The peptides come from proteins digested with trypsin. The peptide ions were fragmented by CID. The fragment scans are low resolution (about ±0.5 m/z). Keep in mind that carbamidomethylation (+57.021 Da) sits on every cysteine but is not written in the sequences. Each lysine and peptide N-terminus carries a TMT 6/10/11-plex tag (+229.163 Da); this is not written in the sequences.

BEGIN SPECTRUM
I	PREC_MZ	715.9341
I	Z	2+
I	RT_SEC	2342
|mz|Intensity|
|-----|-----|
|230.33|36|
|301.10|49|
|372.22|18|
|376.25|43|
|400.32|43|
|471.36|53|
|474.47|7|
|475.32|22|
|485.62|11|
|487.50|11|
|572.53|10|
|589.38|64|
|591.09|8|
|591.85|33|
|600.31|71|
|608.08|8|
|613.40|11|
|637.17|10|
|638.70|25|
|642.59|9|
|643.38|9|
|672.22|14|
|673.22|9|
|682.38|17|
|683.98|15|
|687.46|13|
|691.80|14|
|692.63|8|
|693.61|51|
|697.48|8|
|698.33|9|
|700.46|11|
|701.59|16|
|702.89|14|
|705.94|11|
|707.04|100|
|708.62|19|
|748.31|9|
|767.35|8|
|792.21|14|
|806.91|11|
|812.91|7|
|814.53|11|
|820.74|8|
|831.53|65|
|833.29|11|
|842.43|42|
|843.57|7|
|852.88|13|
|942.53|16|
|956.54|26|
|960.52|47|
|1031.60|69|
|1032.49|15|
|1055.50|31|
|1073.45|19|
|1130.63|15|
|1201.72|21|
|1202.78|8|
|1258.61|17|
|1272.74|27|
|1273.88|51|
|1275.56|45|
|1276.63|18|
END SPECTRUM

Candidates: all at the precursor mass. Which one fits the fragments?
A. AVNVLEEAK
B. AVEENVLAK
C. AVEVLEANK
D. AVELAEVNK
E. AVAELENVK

E; AVAELENVK.

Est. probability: 99%
Ion assignments: 301.10 -> b1; 372.22 -> a2; 376.25 -> y1; 400.32 -> b2; 471.36 -> b3; 475.32 -> y2; 589.38 -> y3; 600.31 -> b4; 707.04 -> precursor-H2O²⁺; 831.53 -> y5; 842.43 -> b6; 843.57 -> b6 isotope; 942.53 -> y6-H2O; 956.54 -> b7; 960.52 -> y6; 1031.60 -> y7; 1032.49 -> y7 isotope; 1055.50 -> b8; 1130.63 -> y8